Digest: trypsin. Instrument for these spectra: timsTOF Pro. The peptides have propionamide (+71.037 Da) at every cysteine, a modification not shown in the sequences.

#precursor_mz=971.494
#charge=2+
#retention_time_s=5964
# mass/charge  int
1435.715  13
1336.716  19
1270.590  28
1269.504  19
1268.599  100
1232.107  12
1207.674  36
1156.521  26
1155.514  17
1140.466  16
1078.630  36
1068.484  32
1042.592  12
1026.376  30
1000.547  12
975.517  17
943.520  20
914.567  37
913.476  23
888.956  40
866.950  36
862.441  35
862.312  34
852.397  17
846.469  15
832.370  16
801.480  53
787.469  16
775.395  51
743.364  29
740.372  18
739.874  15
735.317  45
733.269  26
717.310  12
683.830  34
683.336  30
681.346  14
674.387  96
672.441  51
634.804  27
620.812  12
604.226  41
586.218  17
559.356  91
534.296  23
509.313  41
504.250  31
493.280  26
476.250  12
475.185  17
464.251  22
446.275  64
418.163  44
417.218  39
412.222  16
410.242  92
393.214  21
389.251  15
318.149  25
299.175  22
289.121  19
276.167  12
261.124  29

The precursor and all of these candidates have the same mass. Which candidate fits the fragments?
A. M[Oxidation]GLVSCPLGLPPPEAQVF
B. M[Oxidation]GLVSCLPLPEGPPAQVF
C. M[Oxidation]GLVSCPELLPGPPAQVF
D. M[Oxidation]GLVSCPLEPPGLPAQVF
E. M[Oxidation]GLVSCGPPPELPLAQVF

Candidate E. b and y ions matched in the spectrum: 5 for A, 5 for B, 5 for C, 7 for D and 12 for E.

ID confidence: confident
Peaks accounted for:
  318.149 b(3)
  393.214 y(3)
  410.242 internal PLAQ
  417.218 b(4)
  464.251 y(4)
  504.250 b(5)
  509.313 internal PLAQV
  534.296 internal PPPEL
  674.387 y(6)
  717.310 b(7)-18
  735.317 b(7)
  787.469 y(7)
  832.370 b(8)
  1155.514 b(11)
  1207.674 y(11)
  1268.599 b(12)